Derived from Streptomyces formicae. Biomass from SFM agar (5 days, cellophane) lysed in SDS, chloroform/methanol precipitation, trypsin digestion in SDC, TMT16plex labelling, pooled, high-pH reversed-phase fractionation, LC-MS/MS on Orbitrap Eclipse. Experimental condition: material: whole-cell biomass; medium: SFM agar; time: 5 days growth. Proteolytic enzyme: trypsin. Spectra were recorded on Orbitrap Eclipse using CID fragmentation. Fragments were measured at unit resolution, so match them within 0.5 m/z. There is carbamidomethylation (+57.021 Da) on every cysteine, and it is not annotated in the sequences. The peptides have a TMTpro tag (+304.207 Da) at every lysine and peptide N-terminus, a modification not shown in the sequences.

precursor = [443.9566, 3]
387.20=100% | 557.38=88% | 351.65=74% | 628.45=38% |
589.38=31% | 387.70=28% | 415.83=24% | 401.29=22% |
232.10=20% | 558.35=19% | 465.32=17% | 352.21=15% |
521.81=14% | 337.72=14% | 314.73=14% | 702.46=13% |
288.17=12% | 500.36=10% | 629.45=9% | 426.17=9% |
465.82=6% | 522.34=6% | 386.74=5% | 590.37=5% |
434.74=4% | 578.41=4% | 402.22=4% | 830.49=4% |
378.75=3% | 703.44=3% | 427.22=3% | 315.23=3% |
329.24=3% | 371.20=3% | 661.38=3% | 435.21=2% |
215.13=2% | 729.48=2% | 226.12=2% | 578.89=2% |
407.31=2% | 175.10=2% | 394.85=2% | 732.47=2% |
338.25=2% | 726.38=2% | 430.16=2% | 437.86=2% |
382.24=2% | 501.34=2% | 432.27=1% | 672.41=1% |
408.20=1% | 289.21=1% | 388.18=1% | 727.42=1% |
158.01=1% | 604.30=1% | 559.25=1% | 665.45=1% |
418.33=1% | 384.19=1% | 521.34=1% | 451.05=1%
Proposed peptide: LGNIAGVLIR
Assignment confidence: high
Other contenders: none
Precursor error: +1.1 ppm
Share of listed intensity explained: 75%
Bonds covered: 7 of 9
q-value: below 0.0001
Species: Streptomyces formicae
Observed mass: 1328.848 Da
Marked peaks: y2 at 288.17; y3 at 401.29; y4 at 500.36; y5 at 557.38; y6 at 628.45; y6++ at 314.73; y7++ at 371.20; b3 at 589.38; b4 at 702.46; b4++ at 351.65; b5++ at 387.20; b6 at 830.49; b6++ at 415.83; b7++ at 465.32; b8++ at 521.81; b9++ at 578.41; y3 isotope at 402.22; y4 isotope at 501.34; y5 isotope at 558.35; b3 isotope at 590.37; y6 isotope at 629.45; b4 isotope at 703.44